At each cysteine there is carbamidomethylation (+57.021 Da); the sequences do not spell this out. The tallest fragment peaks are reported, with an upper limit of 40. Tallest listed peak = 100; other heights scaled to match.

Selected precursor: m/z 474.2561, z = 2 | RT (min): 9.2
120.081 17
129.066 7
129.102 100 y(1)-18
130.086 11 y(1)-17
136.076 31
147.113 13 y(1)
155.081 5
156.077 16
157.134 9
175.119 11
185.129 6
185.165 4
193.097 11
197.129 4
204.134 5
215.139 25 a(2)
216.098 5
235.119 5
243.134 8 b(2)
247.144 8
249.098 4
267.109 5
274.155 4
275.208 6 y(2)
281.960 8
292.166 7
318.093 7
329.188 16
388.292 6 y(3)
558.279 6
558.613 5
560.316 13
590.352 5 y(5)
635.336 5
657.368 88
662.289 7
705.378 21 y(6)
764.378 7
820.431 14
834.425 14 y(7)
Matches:
1. LEDSDLKK - secure, 99%
Theoretical neutral mass: 946.4971 Da | Mass error: +0.5 ppm | Share of listed intensity explained: 38% | Bond coverage: 6 of 7 | Source protein: Endoplasmic reticulum chaperone BiP (HSPA5, P11021) | Protein positions: 346-353 | Peptide ends: one end was not made by the enzyme | Order not shown by the fragments: S4-D5

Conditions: The sample derives from Homo sapiens. Sample details: material: oocyte (single cell); time: metaphase II; treatment: in vitro maturation. Proteins were digested with trypsin. Acquisition details: instrument Q Exactive HF, fragmentation HCD.